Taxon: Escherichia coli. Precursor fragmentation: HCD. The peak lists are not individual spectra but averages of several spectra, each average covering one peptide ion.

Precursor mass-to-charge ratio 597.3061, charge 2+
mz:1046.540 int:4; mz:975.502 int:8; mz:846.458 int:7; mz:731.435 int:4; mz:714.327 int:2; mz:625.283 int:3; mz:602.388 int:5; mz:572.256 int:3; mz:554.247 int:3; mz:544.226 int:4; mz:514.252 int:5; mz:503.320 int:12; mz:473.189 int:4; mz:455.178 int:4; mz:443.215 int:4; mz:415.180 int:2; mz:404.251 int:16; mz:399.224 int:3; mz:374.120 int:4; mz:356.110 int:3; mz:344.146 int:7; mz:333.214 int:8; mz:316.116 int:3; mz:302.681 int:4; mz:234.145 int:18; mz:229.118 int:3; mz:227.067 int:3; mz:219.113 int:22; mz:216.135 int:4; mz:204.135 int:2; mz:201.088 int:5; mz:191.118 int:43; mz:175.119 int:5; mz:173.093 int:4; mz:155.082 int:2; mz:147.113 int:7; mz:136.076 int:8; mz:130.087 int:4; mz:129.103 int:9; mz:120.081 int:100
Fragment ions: 120.08 = immonium F | 129.10 = y1-H2O | 130.09 = y1-NH3 | 147.11 = y1 | 173.09 = internal AE-CO | 191.12 = a2 | 201.09 = internal AE | 216.14 = y2-H2O | 219.11 = b2 | 229.12 = internal EV | 234.15 = y2 | 316.12 = internal AED | 333.21 = y3 | 344.15 = internal DEV | 356.11 = internal EDE-H2O | 374.12 = internal EDE | 399.22 = internal EVVA | 404.25 = y4 | 443.22 = internal DEVV | 473.19 = internal EDEV | 503.32 = y5 | 602.39 = y6 | 731.44 = y7 | 846.46 = y8 | 975.50 = y9 | 1046.54 = y10
Peptide matches:
1) FAEDEVVAVSK (99%)
PTMs: none
Elemental formula: C53H84N12O19
Calculated mass: 1192.5976 Da